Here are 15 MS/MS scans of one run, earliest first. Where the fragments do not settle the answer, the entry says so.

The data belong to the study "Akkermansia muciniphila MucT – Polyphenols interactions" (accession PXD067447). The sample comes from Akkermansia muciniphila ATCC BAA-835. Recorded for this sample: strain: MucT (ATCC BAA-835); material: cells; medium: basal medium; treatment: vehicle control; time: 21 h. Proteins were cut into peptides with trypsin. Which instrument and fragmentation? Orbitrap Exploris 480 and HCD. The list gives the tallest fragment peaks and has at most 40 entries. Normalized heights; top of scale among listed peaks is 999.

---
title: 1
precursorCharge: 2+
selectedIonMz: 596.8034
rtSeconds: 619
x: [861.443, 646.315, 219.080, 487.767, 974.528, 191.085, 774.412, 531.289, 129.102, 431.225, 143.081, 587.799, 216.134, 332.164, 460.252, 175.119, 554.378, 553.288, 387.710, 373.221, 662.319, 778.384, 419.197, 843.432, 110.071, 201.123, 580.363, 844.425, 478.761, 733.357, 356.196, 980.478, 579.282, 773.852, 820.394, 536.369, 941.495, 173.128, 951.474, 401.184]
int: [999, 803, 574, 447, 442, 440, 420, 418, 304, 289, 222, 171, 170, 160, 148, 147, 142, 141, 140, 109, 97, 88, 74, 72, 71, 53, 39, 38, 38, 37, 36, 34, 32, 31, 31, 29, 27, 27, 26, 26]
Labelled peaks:
ion	m/z
y8	861.44
y6	646.32
b2	219.08
y9^2+	487.77
y9	974.53
a2	191.09
y7	774.41
y5	531.29
y8^2+	431.23
precursor-18^2+	587.80
internal SK	216.13
b3	332.16
y4	460.25
y1	175.12
y10^2+	553.29
y7^2+	387.71
y3	373.22
b6	662.32
b4	419.20
y8-18	843.43
internal LS	201.12
y8-17	844.43
y9-18^2+	478.76
b7	733.36
y3-17	356.20
b8	820.39
internal LS-28	173.13
b4-18	401.18
Proposed peptide: SMLSKDASPTR
Chance of being right: 0.99
Next best: nothing close
Molecular formula: C48H85N15O18S | Share of listed intensity explained: 86% | Source protein: von Willebrand factor type A (Amuc_1777, B2UMN9) | Measured neutral mass: 1191.592 Da | Residues the ladder does not order: P9-T10

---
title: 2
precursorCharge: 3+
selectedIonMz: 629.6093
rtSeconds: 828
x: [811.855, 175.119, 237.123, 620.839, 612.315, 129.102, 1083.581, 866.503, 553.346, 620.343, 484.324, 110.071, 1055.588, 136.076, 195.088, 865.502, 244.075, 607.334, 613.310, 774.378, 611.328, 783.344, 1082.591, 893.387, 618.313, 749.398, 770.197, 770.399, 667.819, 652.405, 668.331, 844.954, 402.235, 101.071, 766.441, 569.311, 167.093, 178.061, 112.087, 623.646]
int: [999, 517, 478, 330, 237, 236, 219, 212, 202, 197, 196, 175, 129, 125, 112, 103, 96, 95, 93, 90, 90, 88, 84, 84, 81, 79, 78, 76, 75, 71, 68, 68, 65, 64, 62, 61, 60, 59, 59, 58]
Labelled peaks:
ion	m/z
y14^2+	811.86
y1	175.12
a2	237.12
imm(Y)	136.08
y13^2+	783.34
y15^2+	893.39
imm(Q)	101.07
imm(R-17)	112.09
Proposed peptide: TYGCQMNERDSEQVAR
Chance of being right: 0.90
Next best: nothing close
Molecular formula: C74H119N25O29S2 | Share of listed intensity explained: 38% | Source protein: tRNA-2-methylthio-N(6)-dimethylallyladenosine synthase (miaB, B2UQE7) | Measured neutral mass: 1885.806 Da | Residues the ladder does not order: C4-A15

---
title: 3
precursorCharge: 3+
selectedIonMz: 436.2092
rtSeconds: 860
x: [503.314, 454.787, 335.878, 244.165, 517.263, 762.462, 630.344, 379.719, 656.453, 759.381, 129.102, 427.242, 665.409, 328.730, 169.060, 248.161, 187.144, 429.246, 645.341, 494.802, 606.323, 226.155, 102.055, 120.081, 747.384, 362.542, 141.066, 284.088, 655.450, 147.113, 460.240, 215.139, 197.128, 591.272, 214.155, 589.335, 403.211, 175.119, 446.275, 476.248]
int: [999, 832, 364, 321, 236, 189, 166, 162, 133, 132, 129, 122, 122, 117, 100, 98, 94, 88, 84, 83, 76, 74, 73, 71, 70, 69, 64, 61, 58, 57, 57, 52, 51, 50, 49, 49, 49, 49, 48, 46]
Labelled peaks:
ion	m/z
b2-18	169.06
imm(E)	102.06
y6	747.38
y3	403.21
y1	175.12
Proposed peptide: GEELMSKEPMR
Chance of being right: 0.90
Next best: nothing close
Molecular formula: C53H91N15O19S2 | Share of listed intensity explained: 6% | Source protein: Multifunctional fusion protein (lpxC, B2UNL5) | Measured neutral mass: 1305.606 Da | Residues the ladder does not order: G1-M5, S6-E8, P9-M10

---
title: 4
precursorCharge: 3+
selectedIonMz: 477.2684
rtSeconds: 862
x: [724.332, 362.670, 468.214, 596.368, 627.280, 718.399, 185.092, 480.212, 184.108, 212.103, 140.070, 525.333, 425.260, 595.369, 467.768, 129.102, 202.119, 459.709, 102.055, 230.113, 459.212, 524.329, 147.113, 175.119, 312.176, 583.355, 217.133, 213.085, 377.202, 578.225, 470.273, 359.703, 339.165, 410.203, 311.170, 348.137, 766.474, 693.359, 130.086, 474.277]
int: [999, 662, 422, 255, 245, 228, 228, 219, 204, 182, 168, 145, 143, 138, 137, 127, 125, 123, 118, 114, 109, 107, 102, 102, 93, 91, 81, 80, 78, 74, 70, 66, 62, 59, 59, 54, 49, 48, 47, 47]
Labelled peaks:
ion	m/z
y6	718.40
imm(E)	102.06
y1	175.12
b6	583.36
b5	470.27
y6^2+	359.70
y4	474.28
Proposed peptide: KAGVNIEPFNGKR
Chance of being right: 0.90
Next best: nothing close
Molecular formula: C63H104N20O18 | Share of listed intensity explained: 11% | Source protein: Cardiolipin synthase (Amuc_2033, B2UP72) | Measured neutral mass: 1428.783 Da | Residues the ladder does not order: K1-N5, P8-F9, N10-K12
Further peaks fit a co-eluting peptide: QTPFCTEK, 2+, precursor 477.22. Ions: y1 147.11, b2 230.11, y3 377.20, y4 480.21, y5 627.28, y6 724.33

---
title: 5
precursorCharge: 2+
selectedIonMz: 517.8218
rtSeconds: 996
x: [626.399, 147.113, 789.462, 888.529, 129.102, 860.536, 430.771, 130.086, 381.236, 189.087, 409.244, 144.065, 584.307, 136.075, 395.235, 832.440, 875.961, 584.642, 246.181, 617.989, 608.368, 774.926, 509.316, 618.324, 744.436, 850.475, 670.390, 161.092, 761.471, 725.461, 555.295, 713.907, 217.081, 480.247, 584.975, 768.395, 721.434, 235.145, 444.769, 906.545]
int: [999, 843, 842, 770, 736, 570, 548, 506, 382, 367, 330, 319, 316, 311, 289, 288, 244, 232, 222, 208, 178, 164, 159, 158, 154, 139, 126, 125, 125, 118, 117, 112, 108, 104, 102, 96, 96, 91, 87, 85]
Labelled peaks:
ion	m/z
b5	626.40
y1	147.11
b6	789.46
b7	888.53
y1-18	129.10
a7	860.54
y1-17	130.09
y3	409.24
imm(Y)	136.08
b6^2+	395.24
y2	246.18
a6	761.47
b7^2+	444.77
Proposed peptide: RKLLDYVK
Chance of being right: 0.90
Next best: nothing close
Molecular formula: C48H83N13O12 | Share of listed intensity explained: 56% | Source protein: Small ribosomal subunit protein uS15 (rpsO, B2UNB0) | Measured neutral mass: 1033.629 Da | Residues the ladder does not order: R1-D5

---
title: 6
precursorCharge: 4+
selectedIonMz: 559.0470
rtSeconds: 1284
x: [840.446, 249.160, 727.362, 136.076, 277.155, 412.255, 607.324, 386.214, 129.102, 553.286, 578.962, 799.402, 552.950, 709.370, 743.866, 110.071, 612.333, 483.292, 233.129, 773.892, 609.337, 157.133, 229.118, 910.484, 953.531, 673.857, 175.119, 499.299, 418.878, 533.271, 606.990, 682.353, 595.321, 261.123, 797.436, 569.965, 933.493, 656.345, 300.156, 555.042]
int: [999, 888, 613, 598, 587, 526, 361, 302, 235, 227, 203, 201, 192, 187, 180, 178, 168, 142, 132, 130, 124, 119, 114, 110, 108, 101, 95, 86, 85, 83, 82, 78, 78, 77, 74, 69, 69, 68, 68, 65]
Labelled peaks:
ion	m/z
y4	386.21
b14^3+	578.96
b13^2+	799.40
imm(H)	110.07
y1	175.12
y5	499.30
b10^3+	418.88
b13^3+	533.27
Proposed peptide: SREEERVRPDMVIHLPGGR
Chance of being right: 0.90
Next best: nothing close
Molecular formula: C93H157N33O29S | Share of listed intensity explained: 14% | Source protein: DNA recombination protein RmuC (Amuc_0178, B2ULX8) | Measured neutral mass: 2232.159 Da | Residues the ladder does not order: S1-D10, M11-I13, P16-G18
Further peaks fit a co-eluting peptide: YLIDEAPPAK, 2+, precursor 558.80. Ions: b2 277.16, y4 412.26, y5 483.29, y6 612.33, y7 727.36, y8 840.45, y9 953.53

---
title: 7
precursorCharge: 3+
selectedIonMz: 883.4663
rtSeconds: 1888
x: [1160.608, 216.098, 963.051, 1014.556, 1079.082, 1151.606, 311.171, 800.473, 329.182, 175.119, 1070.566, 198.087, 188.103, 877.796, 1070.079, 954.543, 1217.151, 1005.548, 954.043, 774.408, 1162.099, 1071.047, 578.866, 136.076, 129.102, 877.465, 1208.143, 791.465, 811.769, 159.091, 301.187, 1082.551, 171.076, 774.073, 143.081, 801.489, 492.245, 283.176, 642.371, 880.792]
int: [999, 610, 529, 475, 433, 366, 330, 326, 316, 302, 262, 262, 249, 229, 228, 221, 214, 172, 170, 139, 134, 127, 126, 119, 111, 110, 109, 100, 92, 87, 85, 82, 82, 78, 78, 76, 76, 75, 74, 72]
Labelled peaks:
ion	m/z
y19^2+	1160.61
b2	216.10
y16^2+	963.05
y17^2+	1014.56
y18^2+	1079.08
y19-18^2+	1151.61
b3-18	311.17
y13^2+	800.47
b3	329.18
y1	175.12
y18-17^2+	1070.57
b2-18	198.09
a2	188.10
precursor-17^3+	877.80
y18-18^2+	1070.08
y16-17^2+	954.54
y20^2+	1217.15
y17-18^2+	1005.55
y16-18^2+	954.04
y19^3+ M+1	774.41
y9^2+	578.87
imm(Y)	136.08
precursor-18^3+	877.47
y20-18^2+	1208.14
y13-18^2+	791.47
y20^3+	811.77
a3	301.19
y19^3+	774.07
b4	492.25
Proposed peptide: NTIYECPLDLSQDKIDRIVTRR
Chance of being right: 0.90
Next best: nothing close
Molecular formula: C113H190N34O37S | Share of listed intensity explained: 89% | Source protein: CTP synthase (pyrG, B2ULX0) | Measured neutral mass: 2647.377 Da | Residues the ladder does not order: N1-T2, P7-D9, L10-D13, K14-R21

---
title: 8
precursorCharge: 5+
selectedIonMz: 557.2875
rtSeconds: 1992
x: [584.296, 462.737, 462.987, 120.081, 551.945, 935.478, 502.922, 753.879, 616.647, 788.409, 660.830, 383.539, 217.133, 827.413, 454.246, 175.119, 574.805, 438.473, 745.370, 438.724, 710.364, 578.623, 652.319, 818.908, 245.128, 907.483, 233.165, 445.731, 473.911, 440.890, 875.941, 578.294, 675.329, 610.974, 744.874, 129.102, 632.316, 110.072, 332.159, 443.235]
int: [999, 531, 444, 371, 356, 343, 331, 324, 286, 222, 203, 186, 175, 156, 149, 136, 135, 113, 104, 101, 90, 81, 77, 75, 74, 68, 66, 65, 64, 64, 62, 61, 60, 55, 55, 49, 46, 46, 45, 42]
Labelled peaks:
ion	m/z
y16^3+	584.30
imm(F)	120.08
y15^3+	551.95
b7	935.48
y14^3+	502.92
y14^2+	753.88
y17^3+	616.65
b6	788.41
y12^2+	660.83
y10^3+	383.54
internal FP-28	217.13
y15^2+	827.41
y1	175.12
y10^2+	574.81
y14-17^2+	745.37
y13^2+	710.36
y12-17^2+	652.32
y15-17^2+	818.91
internal FP	245.13
a7	907.48
a2	233.17
y13^3+	473.91
y12^3+	440.89
y16^2+	875.94
y14-18^2+	744.87
y11^2+	632.32
imm(H)	110.07
internal PFS	332.16
Proposed peptide: FILHYNFPPFSVGDTGRFGGQNRR
Chance of being right: 0.90
Next best: nothing close
Molecular formula: C128H184N38O33 | Share of listed intensity explained: 75% | Source protein: Polyribonucleotide nucleotidyltransferase (pnp, B2UNA9) | Measured neutral mass: 2781.401 Da | Residues the ladder does not order: F1-N6, T15-R23

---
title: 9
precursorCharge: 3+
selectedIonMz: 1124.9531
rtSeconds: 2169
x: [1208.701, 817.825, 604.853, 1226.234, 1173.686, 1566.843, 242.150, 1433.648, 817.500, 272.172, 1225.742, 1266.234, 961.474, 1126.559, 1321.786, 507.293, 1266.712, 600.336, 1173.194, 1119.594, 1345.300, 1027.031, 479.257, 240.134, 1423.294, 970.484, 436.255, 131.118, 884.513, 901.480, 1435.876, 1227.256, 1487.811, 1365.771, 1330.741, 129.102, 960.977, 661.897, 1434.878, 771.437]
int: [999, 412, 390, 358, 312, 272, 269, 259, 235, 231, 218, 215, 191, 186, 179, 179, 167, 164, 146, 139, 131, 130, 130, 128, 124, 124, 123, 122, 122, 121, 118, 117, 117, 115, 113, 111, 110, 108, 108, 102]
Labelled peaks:
ion	m/z
y10	1208.70
y10^2+	604.85
y21^2+ M+1	1173.69
b2	242.15
y2	272.17
b19-17^2+	961.47
y11	1321.79
y21^2+	1173.19
y7	884.51
y12 M+1	1435.88
b19-18^2+	960.98
y12	1434.88
y6	771.44
Proposed peptide: LQSAEDAQGQPLRVDGSSVIIPNILLEKEPR
Chance of being right: 0.90
Next best: nothing close
Molecular formula: C146H246N42O49 | Share of listed intensity explained: 41% | Source protein: Uncharacterized protein (Amuc_1985, B2UNT0) | Measured neutral mass: 3371.837 Da | Residues the ladder does not order: L1-Q2, S3-Q10, P11-V19, P22-I24, L26-E29, P30-R31

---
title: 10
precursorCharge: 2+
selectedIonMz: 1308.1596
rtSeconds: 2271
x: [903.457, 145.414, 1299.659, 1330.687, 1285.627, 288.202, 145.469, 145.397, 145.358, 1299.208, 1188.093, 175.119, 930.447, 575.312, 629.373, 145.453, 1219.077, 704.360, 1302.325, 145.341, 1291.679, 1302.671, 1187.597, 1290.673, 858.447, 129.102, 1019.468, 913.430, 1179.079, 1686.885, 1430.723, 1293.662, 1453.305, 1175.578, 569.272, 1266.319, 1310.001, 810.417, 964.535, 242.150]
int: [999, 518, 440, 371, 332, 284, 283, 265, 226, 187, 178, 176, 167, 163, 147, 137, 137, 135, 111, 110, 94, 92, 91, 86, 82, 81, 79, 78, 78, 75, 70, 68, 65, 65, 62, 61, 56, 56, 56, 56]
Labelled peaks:
ion	m/z
y16^2+	903.46
precursor-17^2+	1299.66
y12	1330.69
b11	1285.63
y2	288.20
y21^2+ M+1	1188.09
y1	175.12
y8	930.45
y5	575.31
y6	704.36
y21^2+	1187.60
y8-17	913.43
y21-17^2+	1179.08
internal PWVAD	569.27
b7	810.42
b2	242.15
Proposed peptide: LQPWVADGRFDSSLLPEESAELR
Chance of being right: 0.90
Next best: nothing close
Molecular formula: C116H179N31O38 | Share of listed intensity explained: 54% | Source protein: Alpha amylase catalytic region (Amuc_1637, B2UM13) | Measured neutral mass: 2614.305 Da | Residues the ladder does not order: L1-Q2, P3-D7, G8-D11, S12-L15, P16-E17, S19-E21

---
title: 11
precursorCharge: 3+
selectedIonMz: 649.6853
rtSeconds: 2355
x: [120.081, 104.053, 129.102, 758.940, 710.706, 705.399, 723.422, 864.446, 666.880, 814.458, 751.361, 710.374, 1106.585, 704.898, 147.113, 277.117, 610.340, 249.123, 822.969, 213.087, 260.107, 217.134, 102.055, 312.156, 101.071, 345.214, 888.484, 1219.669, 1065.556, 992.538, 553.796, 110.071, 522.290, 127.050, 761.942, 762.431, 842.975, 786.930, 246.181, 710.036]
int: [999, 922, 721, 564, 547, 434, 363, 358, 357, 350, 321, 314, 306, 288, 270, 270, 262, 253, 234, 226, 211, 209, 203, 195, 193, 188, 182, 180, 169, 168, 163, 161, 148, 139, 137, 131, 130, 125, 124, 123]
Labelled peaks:
ion	m/z
imm(F)	120.08
imm(M)	104.05
y1-18	129.10
y1	147.11
imm(E)	102.06
imm(Q)	101.07
y4	522.29
y2	246.18
Proposed peptide: GDMQALLLNKINNEFVK
Chance of being right: 0.60
Next best: nothing close
Measured neutral mass: 1946.034 Da

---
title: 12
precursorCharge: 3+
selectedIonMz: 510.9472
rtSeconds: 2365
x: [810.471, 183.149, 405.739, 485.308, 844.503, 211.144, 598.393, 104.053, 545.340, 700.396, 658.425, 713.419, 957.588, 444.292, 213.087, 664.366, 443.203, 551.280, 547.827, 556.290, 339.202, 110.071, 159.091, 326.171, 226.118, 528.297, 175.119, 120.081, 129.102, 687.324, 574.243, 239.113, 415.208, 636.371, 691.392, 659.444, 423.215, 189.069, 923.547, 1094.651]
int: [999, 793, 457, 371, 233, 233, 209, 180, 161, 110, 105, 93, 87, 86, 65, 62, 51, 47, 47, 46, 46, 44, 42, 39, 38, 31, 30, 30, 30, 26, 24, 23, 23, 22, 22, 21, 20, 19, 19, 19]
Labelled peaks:
ion	m/z
y7	844.50
imm(M)	104.05
y5	545.34
y12^2+	700.40
y6	658.43
y8	957.59
y4	444.29
internal GFTH	443.20
y9^2+	547.83
imm(H)	110.07
imm(W)	159.09
y1	175.12
imm(F)	120.08
b6	687.32
b5	574.24
y12-18^2+	691.39
b2	189.07
y9	1094.65
Proposed peptide: MGFTHIWLTGVLR
Chance of being right: 0.99
Next best: nothing close
Molecular formula: C72H111N19O16S | Share of listed intensity explained: 26% | Source protein: Alpha amylase catalytic region (Amuc_1637, B2UM13) | Measured neutral mass: 1529.820 Da | Residues the ladder does not order: F3-T4, G10-L12

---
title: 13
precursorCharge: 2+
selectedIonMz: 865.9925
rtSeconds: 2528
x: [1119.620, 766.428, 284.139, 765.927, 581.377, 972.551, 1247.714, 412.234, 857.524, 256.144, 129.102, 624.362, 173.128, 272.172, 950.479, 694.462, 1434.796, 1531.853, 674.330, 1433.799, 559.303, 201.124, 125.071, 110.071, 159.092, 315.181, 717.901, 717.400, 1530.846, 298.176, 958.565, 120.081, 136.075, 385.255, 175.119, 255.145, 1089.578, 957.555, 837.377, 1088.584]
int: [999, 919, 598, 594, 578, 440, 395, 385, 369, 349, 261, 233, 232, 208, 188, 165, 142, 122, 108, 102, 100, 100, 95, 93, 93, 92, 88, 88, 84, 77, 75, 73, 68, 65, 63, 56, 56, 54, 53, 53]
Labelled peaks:
ion	m/z
y9	1119.62
y12^2+ M+1	766.43
internal PW	284.14
y12^2+	765.93
y5	581.38
y8	972.55
y10	1247.71
internal PWK	412.23
y7	857.52
internal PW-28	256.14
y10^2+	624.36
a2	173.13
y2	272.17
y6	694.46
y11 M+1	1434.80
y12 M+1	1531.85
internal PWKFD	674.33
y11	1433.80
internal PWKF	559.30
b2	201.12
imm(W)	159.09
internal WK	315.18
y11^2+ M+1	717.90
y11^2+	717.40
y12	1530.85
b3	298.18
imm(F)	120.08
imm(Y)	136.08
y3	385.26
y1	175.12
y2-17	255.15
Proposed peptide: SLPWKFDYLPVIPR
Chance of being right: 0.90
Next best: nothing close
Molecular formula: C86H127N19O19 | Share of listed intensity explained: 90% | Source protein: DNA topoisomerase (Amuc_0898, B2UQJ6) | Measured neutral mass: 1729.970 Da | Residues the ladder does not order: S1-L2, P10-V11

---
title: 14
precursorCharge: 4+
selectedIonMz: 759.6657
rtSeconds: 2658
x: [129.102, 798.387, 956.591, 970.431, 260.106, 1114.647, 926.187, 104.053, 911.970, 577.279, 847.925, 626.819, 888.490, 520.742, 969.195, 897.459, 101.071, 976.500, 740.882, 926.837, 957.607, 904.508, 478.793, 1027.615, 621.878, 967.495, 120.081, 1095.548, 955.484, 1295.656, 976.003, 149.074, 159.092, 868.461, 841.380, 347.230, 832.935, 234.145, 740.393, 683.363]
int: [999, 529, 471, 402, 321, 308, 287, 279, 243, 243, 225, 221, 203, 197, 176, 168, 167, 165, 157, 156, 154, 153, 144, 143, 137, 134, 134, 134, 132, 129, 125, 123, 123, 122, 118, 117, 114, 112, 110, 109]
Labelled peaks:
ion	m/z
y1-18	129.10
b14^2+	798.39
b2	260.11
y11	1114.65
y26^3+	926.19
imm(M)	104.05
b10^2+	577.28
b15^2+	847.93
b11^2+	626.82
y25^3+	888.49
b9^2+	520.74
b16^2+	897.46
imm(Q)	101.07
b13^2+	740.88
y9^2+	478.79
y10	1027.62
y12^2+	621.88
y3	347.23
y2	234.15
b12^2+	683.36
Proposed peptide: MQLGHDRMAIVLDDVVKSAPTVQAILSK
Chance of being right: 0.99
Next best: nothing close
Molecular formula: C132H227N37O40S2 | Share of listed intensity explained: 60% | Source protein: Multifunctional fusion protein (secD, B2UL50) | Measured neutral mass: 3034.634 Da | Residues the ladder does not order: M1-Q2, G4-A9, P20-I25, S27-K28

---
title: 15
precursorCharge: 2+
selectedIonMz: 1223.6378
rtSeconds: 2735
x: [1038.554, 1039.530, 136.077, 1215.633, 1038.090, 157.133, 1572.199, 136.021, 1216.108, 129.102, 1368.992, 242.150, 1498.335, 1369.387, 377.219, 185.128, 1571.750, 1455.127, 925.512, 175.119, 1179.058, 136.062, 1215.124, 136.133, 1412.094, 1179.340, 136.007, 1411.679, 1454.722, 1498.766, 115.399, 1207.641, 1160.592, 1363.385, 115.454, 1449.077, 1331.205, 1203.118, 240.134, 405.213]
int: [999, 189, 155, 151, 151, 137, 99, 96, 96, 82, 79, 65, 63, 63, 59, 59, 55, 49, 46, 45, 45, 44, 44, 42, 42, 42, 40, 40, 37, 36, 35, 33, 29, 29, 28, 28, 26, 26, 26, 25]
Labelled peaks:
ion	m/z
imm(Y)	136.08
y1	175.12
precursor-17^2+	1215.12
b3-17	240.13
Proposed peptide: KGADPESVGRLLEEAYAAAPFVR
Chance of being right: 0.60
Next best: nothing close
Measured neutral mass: 2445.261 Da